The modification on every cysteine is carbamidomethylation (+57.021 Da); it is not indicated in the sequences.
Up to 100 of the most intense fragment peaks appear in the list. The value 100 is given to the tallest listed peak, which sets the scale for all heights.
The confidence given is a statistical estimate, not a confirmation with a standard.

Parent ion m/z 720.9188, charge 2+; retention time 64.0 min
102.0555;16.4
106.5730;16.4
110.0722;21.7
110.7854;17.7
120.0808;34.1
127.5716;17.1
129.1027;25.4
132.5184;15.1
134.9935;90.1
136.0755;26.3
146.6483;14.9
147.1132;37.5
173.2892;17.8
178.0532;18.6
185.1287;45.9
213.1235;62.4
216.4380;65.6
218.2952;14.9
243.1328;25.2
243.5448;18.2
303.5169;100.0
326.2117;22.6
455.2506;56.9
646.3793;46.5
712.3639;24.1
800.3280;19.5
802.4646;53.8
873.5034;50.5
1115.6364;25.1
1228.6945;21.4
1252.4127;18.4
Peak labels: b2 213.12 | b4 455.25 | y8 802.46 | y9 873.50 | y6 646.38 | a2 185.13 | y1 147.11 | y1-H2O 129.10 | int(LE) 243.13 | y11 1115.64 | b3 326.21 | Imm-E 102.06
Best hit: (+42.01)-AVLELAGVGDILTK (0.85)
PTMs: acetylation on the N-terminus | Molecular formula: C65H113N15O21 | Error: -0.3 ppm | Matched intensity: 45% | Measured neutral mass: 1439.823 Da

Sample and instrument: Taxon: Cohnella sp. The digestion used trypsin. Measured on Q Exactive HF (HCD).